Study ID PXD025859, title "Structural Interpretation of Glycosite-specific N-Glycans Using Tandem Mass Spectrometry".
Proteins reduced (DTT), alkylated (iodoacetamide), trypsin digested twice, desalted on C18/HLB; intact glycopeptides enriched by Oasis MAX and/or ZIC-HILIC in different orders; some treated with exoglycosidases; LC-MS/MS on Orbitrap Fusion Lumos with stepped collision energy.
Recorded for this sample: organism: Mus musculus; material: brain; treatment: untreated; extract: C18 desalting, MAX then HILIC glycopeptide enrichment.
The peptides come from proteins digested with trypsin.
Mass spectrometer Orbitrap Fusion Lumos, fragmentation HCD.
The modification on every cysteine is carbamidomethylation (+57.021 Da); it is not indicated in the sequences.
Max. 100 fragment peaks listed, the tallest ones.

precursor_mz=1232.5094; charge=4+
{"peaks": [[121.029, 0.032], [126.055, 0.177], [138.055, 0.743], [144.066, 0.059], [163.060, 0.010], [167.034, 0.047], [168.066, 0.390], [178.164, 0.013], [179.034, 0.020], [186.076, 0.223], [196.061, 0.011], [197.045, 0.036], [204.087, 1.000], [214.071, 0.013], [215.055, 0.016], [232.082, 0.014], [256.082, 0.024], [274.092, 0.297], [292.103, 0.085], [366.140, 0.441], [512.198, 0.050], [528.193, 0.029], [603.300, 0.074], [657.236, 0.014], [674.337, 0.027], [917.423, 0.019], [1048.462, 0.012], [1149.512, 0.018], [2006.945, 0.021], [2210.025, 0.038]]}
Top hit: AVISMLN(HexNAc6Hex6Fuc1NeuAc2)ETMNEAPEETK isolated at M+1 (confidence 0.90)
Modified residues: an N-glycan of composition HexNAc6Hex6Fuc1NeuAc2 on N7 | Calculated monoisotopic mass: 4924.9756 Da | Explained intensity: 90% | Bonds covered: 5 of 17 | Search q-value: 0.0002 | Measured neutral mass: 4926.008 Da (M+1 peak) | Stretches of unproven order: A1-E8, N11-E12, P14-K18
Marked peaks: 603.300: y5, 674.337: y6 +A, 917.423: y8 +NE, 1048.462: y9 +M, 1149.512: y10 +T, 138.055: HexNAc fragment, 144.066: HexNAc fragment, 168.066: HexNAc-2H2O, 186.076: HexNAc-H2O, 204.087: HexNAc, 274.092: NeuAc-H2O, 292.103: NeuAc, 366.140: HexHexNAc, 512.198: HexHexNAcFuc, 528.193: Hex2HexNAc, 657.236: HexHexNAcNeuAc, 2006.945: Y0, 2210.025: Y1